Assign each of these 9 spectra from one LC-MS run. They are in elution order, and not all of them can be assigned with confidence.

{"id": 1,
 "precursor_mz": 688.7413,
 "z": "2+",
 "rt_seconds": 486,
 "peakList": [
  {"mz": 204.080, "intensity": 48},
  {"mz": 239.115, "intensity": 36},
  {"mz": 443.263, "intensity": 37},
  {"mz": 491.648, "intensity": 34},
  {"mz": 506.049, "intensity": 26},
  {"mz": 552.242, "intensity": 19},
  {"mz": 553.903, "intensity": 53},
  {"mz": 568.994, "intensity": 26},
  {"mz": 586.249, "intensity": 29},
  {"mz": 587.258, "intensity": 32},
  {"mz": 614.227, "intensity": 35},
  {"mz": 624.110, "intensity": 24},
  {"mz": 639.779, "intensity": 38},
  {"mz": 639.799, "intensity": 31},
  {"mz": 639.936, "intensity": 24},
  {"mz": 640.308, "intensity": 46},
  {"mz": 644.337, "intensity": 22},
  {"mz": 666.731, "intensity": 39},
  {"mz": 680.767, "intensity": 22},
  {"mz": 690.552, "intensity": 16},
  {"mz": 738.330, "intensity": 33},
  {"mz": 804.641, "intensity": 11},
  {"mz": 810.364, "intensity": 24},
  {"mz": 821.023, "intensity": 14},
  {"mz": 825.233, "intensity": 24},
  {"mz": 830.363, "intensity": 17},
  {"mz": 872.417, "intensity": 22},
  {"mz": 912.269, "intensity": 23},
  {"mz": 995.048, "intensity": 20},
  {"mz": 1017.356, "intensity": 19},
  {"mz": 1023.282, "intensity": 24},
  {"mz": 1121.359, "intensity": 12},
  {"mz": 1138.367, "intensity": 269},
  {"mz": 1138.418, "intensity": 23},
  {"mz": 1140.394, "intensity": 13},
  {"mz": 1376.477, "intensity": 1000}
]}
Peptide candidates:
1. THPESC[Carbamidomethyl]SY[Phospho]C[Carbamidomethyl]R (strong)
PTMs: carbamidomethylation on C6, phosphorylation on Y8 and carbamidomethylation on C9
Calculated monoisotopic mass: 1375.4686 Da
Cleavages seen: 3 of 9
Species: Homo sapiens
Fragment matches: {"b2": 239.115, "b5": 552.242, "y5": 825.233, "y6": 912.269, "y8-NH3": 1121.359, "y8": 1138.367, "prec": 1376.477}

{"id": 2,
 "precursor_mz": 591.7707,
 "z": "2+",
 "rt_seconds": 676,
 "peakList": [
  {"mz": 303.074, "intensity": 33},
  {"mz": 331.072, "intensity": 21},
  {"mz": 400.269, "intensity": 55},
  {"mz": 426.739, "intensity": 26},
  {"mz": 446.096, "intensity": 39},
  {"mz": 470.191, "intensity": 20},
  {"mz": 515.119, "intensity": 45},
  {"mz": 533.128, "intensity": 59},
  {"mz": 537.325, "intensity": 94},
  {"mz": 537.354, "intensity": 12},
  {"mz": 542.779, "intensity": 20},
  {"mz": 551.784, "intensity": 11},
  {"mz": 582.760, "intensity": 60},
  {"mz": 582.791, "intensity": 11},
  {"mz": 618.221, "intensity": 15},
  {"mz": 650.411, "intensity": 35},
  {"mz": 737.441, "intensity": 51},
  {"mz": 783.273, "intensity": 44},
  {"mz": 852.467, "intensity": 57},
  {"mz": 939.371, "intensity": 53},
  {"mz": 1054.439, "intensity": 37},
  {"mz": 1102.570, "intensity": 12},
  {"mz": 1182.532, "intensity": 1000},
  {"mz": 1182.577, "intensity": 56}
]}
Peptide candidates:
1. SY[Phospho]DSLHRPK (very strong)
PTMs: phosphorylation on Y2
Calculated monoisotopic mass: 1181.5230 Da
Cleavages seen: 6 of 8
Species: Homo sapiens
Fragment matches: {"a2": 303.074, "b2": 331.072, "y3": 400.269, "y7 2+": 426.739, "b3": 446.096, "b7 2+": 470.191, "b4-H2O": 515.119, "b4": 533.128, "y4": 537.325, "prec-H3PO4 2+": 542.779, "prec-H2O 2+": 582.760, "y5": 650.411, "y6": 737.441, "b6": 783.273, "y7": 852.467, "b7": 939.371, "prec": 1182.532}

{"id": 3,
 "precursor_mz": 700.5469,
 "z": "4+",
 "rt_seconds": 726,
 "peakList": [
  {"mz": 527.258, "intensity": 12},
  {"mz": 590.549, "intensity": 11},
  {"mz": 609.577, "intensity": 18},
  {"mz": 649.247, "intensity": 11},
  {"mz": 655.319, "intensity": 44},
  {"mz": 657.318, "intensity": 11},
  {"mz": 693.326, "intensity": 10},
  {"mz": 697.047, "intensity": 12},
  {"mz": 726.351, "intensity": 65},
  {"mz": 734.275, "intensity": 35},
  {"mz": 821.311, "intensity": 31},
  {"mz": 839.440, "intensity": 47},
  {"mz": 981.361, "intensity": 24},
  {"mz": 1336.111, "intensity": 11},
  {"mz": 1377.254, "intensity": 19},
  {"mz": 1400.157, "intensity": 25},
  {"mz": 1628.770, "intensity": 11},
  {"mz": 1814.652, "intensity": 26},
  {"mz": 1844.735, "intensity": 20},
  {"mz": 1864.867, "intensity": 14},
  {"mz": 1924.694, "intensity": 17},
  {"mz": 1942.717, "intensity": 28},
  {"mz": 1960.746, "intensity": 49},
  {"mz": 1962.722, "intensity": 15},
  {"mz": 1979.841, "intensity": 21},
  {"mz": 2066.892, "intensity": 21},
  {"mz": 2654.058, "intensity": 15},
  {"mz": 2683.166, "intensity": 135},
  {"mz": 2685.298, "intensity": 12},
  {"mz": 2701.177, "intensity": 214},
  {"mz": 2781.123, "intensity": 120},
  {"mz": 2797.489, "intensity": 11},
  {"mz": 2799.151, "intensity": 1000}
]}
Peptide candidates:
1. KSDGAC[Carbamidomethyl]DSPSSDKENS[Phospho]SQIAQDHQK (very weak)
2. KSDGAC[Carbamidomethyl]DSPS[Phospho]SDKENSSQIAQDHQK (very weak)
3. KSDGAC[Carbamidomethyl]DSPSS[Phospho]DKENSSQIAQDHQK (very weak)
4. KSDGAC[Carbamidomethyl]DSPSSDKENSS[Phospho]QIAQDHQK (very weak)
Species: Homo sapiens
Fragment matches (first sequence): {"y4": 527.258, "y5": 655.319, "y6": 726.351, "b7": 734.275, "b8": 821.311, "y7": 839.440, "b17-H2O": 1814.652, "b18-H2O": 1942.717, "b18": 1960.746, "y24-NH3": 2654.058, "prec": 2799.151}

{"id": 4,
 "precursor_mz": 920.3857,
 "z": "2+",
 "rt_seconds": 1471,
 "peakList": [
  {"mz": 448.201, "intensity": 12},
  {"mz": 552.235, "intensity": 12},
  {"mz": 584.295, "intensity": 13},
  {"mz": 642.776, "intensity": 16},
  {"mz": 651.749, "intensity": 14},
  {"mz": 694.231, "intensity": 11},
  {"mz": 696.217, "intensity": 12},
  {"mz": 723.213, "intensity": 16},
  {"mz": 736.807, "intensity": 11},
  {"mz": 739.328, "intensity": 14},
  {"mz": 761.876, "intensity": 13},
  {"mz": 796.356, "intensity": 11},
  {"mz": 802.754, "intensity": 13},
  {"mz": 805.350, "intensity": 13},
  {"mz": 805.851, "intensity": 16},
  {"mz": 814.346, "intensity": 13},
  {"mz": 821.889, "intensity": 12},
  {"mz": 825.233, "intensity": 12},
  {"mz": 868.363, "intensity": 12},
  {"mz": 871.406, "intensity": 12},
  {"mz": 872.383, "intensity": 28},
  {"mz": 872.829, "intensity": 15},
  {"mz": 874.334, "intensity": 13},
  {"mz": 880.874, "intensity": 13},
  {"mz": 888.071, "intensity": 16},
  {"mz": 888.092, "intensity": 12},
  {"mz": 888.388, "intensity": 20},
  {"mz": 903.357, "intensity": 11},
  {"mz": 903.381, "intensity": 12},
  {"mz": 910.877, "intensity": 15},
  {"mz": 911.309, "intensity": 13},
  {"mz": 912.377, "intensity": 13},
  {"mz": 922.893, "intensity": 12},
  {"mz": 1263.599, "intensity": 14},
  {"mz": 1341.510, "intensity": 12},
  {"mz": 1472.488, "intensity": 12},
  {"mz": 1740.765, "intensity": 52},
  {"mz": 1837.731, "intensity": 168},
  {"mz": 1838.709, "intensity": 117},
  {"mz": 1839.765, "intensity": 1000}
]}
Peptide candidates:
1. DDGSSM[Oxidation]SFYVRPS[Phospho]PAK (very weak)
2. DDGSSM[Oxidation]SFY[Phospho]VRPSPAK (very weak)
Fragment matches (first sequence): {"b7": 696.217, "y14-H2O 2+": 796.356, "y14 2+": 805.350, "y14 2+ isotope": 805.851, "prec-H3PO4 2+": 871.406, "prec-CH4SO 2+": 888.388, "prec": 1839.765}

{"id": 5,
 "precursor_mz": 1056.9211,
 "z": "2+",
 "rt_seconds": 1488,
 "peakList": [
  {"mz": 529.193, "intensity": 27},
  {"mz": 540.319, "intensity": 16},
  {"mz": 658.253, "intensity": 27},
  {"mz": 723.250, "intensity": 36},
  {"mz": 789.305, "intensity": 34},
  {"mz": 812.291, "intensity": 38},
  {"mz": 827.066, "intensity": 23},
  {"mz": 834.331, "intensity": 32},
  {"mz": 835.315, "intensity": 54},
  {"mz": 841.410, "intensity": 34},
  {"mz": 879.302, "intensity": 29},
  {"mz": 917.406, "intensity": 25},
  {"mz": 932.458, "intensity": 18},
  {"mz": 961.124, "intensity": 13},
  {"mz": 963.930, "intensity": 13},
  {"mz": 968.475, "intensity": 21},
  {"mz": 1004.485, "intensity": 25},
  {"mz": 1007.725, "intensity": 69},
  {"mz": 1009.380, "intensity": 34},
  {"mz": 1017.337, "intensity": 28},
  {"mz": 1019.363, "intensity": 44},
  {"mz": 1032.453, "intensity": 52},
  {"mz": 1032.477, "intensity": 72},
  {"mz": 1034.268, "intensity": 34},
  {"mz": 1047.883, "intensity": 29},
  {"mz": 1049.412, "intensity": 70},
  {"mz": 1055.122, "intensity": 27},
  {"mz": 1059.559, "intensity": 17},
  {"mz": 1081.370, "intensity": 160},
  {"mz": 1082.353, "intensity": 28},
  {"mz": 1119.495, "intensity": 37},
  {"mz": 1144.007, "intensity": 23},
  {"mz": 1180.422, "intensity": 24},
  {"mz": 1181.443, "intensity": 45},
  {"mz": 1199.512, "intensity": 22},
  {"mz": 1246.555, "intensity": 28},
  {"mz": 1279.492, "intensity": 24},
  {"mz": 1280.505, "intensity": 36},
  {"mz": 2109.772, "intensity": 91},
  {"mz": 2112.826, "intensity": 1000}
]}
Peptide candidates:
1. TDM[Oxidation]DNQIVVSDY[Phospho]AQM[Oxidation]DR (strong)
PTMs: oxidation on M3, phosphorylation on Y12 and oxidation on M15
Calculated monoisotopic mass: 2111.8177 Da
Cleavages seen: 5 of 16
Species: Homo sapiens
Fragment matches: {"b7": 834.331, "y6": 879.302, "b9": 1032.477, "y8": 1081.370, "b10": 1119.495, "y9": 1180.422, "y10": 1279.492, "y10 isotope": 1280.505, "prec": 2112.826}

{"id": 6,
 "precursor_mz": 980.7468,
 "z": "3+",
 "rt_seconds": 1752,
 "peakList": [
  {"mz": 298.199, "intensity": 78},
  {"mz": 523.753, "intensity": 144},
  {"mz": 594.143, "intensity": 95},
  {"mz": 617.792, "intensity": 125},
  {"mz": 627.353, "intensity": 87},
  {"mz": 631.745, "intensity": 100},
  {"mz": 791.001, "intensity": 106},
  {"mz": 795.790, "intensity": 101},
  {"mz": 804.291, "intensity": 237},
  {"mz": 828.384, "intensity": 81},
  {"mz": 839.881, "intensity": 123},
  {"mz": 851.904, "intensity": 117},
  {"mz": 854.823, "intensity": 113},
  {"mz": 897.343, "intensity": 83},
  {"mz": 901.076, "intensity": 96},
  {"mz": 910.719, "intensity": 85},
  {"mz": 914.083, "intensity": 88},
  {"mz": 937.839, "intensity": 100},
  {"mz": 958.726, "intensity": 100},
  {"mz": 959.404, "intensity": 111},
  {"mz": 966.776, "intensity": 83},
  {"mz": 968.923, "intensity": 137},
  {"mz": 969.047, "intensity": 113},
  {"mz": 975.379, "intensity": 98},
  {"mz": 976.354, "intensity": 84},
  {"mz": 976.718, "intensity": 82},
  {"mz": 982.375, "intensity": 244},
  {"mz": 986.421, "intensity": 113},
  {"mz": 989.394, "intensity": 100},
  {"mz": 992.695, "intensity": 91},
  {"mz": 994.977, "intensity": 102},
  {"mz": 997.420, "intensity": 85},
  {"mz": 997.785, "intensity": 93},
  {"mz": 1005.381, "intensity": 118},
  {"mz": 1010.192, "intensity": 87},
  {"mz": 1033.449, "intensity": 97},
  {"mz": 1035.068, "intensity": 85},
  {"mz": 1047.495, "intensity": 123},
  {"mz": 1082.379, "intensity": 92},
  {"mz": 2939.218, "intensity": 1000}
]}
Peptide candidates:
1. RISSS[Phospho]S[Phospho]VQPC[Carbamidomethyl]SEEVSTPQDSLAQC[Carbamidomethyl]K (very weak)
2. RIS[Phospho]SSS[Phospho]VQPC[Carbamidomethyl]SEEVSTPQDSLAQC[Carbamidomethyl]K (very weak)
3. RISS[Phospho]SS[Phospho]VQPC[Carbamidomethyl]SEEVSTPQDSLAQC[Carbamidomethyl]K (very weak)
4. RISS[Phospho]S[Phospho]SVQPC[Carbamidomethyl]SEEVSTPQDSLAQC[Carbamidomethyl]K (very weak)
Fragment matches (first sequence): {"y9 2+": 523.753, "y11 2+": 617.792, "b10 2+": 631.745, "b13-NH3 2+": 795.790, "b13 2+": 804.291, "y15 2+": 839.881, "b15 2+": 897.343, "y17-H2O 2+": 959.404, "b8": 1005.381}

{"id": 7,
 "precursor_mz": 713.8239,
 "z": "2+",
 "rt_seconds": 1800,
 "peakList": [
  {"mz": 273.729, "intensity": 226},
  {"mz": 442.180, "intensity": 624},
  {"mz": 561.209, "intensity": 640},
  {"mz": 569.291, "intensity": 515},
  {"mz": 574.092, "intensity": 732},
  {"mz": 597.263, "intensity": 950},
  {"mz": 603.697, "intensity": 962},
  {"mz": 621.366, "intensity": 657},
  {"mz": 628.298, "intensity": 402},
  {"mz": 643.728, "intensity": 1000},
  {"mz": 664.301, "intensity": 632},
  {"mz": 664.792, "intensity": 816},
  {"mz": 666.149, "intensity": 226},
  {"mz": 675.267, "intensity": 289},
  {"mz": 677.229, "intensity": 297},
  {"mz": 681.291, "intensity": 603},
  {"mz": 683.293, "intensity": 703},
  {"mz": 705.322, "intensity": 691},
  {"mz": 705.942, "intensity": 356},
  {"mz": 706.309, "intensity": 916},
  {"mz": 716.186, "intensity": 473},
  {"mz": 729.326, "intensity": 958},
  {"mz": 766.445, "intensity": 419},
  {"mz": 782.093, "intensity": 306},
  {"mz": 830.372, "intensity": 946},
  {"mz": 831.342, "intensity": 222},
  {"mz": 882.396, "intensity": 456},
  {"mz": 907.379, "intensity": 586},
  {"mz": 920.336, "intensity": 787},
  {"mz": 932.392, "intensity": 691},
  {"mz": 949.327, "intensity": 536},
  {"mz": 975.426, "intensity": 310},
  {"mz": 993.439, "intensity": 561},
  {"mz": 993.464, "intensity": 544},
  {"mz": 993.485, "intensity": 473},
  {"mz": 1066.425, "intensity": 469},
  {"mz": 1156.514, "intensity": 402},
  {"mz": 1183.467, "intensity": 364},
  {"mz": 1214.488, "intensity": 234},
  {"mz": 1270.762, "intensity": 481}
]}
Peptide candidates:
1. VGNYYTTPIY[Phospho]R (strong)
PTMs: phosphorylation on Y10
Calculated monoisotopic mass: 1425.6330 Da
Cleavages seen: 5 of 10
Species: Homo sapiens
Fragment matches: {"b5": 597.263, "y10 2+": 664.301, "b6-NH3": 681.291, "prec-NH3 2+": 705.322, "y5": 729.326, "y6": 830.372, "y7-H2O": 975.426, "y7": 993.439, "y8": 1156.514}

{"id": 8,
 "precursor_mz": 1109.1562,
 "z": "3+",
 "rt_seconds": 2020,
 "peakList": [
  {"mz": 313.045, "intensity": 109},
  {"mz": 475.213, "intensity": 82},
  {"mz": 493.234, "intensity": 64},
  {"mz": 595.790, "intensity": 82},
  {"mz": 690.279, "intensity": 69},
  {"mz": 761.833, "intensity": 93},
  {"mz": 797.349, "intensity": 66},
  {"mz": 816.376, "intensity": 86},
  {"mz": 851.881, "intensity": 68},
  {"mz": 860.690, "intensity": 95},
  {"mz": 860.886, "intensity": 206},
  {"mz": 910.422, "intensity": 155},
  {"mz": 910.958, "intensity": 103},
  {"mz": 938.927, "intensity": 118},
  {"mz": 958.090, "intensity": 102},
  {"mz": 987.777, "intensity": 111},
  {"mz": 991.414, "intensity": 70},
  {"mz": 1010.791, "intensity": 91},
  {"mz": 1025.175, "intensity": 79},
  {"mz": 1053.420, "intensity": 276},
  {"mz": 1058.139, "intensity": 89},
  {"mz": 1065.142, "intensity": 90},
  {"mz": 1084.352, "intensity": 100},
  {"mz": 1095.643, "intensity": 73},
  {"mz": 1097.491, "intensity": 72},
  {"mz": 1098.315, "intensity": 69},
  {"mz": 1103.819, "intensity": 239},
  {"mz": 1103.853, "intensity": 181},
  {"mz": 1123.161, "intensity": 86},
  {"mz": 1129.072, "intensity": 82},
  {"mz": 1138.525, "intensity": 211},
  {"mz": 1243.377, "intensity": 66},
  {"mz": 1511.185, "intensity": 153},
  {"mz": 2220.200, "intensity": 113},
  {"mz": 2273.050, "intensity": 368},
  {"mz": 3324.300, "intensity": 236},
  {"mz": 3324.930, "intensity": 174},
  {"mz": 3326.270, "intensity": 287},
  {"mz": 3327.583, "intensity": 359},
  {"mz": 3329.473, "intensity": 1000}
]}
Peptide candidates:
1. KY[Phospho]TELPHGAISEDQAVGPADIPC[Carbamidomethyl]DSTGQTST (weak)
Fragment matches: {"b7 2+": 475.213, "y5": 493.234, "b10 2+": 595.790, "b15-H2O 2+": 851.881, "b15 2+": 860.886, "b16 2+": 910.422, "b17 2+": 938.927, "y10": 1053.420, "b21": 2273.050}

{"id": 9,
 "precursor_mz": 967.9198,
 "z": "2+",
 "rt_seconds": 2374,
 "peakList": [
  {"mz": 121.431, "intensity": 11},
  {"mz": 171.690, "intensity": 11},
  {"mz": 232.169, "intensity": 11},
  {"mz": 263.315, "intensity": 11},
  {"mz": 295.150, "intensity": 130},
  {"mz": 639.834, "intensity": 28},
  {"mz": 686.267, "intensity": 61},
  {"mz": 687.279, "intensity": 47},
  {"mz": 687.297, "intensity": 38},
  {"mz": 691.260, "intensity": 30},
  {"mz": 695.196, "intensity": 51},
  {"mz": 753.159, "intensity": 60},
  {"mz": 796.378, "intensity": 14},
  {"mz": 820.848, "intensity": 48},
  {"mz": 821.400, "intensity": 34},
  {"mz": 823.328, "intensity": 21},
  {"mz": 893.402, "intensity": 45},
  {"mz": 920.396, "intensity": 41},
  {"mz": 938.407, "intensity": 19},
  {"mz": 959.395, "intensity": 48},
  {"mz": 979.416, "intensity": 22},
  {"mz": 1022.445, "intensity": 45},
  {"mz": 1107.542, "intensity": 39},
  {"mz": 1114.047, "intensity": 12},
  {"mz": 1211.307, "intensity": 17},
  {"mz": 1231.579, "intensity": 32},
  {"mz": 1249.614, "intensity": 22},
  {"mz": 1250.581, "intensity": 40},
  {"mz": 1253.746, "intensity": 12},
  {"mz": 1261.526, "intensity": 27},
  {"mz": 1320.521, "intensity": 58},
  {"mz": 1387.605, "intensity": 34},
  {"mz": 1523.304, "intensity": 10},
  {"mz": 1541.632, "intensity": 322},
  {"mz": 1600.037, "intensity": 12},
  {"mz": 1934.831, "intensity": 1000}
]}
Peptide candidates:
1. FFVGPEDTEINPGNY[Phospho]R (strong)
PTMs: phosphorylation on Y15
Calculated monoisotopic mass: 1933.8248 Da
Cleavages seen: 5 of 15
Species: Homo sapiens
Fragment matches: {"y5": 686.267, "y14 2+": 820.848, "b8": 893.402, "prec-NH3 2+": 959.395, "b9": 1022.445, "b11-H2O": 1231.579, "y13": 1541.632, "prec": 1934.831}

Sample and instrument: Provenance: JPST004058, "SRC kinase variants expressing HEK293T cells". The sample analysed here came from Homo sapiens. The sample: strain: HEK293T; material: cell lysate; extract: TiO2 phosphopeptide enrichment. Protease used: trypsin.